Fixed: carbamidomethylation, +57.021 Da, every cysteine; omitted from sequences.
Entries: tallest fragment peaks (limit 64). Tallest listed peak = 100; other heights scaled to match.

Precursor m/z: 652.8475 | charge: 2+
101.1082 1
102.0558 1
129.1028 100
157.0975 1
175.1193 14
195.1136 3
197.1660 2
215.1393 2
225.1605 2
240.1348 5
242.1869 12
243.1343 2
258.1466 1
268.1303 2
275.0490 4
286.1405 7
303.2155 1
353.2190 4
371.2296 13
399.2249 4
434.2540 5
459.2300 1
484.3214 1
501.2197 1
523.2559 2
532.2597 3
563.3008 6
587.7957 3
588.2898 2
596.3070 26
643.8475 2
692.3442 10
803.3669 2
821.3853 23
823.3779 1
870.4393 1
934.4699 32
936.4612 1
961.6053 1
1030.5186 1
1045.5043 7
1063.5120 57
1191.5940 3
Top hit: IKEIEEEMKR 99%
PTMs: none
Chemical formula: C55H97N15O19S
Precursor mass error: -0.1 ppm
Explained intensity: 64%
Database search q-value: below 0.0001
Source protein: Uncharacterized protein (FUG_LOCUS89403, A0A2H3HL50)
Residues: 8-17
Organism: Gibberella zeae
Neutral mass: 1303.680 Da
Residues the ladder does not order: none
Peak labels: y1 +R 175.12 | y2 +K 303.22 | y3 +M 434.25 | y4 +E 563.30 | y5 +E 692.34 | y6 +E 821.39 | y7 +I 934.47 | y8 +E 1063.51 | y8(2+) 532.26 | y9(2+) +K 596.31 | b2 +IK 242.19 | b3 +E 371.23 | y6-H2O 803.37 | y7-NH3(2+) 459.23 | y8-H2O 1045.50 | y8-H2O(2+) 523.26 | y9-NH3(2+) 587.80 | b2-NH3 225.16 | b3-H2O 353.22 | parent-H2O(2+) 643.85 | int EI-CO 215.14 | int KE-H2O 240.13 | int EI 243.13 | int KE 258.15 | int EIEE 501.22 | imm K 101.11 | imm E 102.06

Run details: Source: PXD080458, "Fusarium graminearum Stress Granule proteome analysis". Sample: Fusarium graminearum. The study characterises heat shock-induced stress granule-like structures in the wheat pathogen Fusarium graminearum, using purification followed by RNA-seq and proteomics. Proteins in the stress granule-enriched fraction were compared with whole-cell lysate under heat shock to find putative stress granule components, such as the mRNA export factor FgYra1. Sample details: extract: stress granule-enriched fraction. The digesting enzyme was trypsin. Spectra from Q Exactive.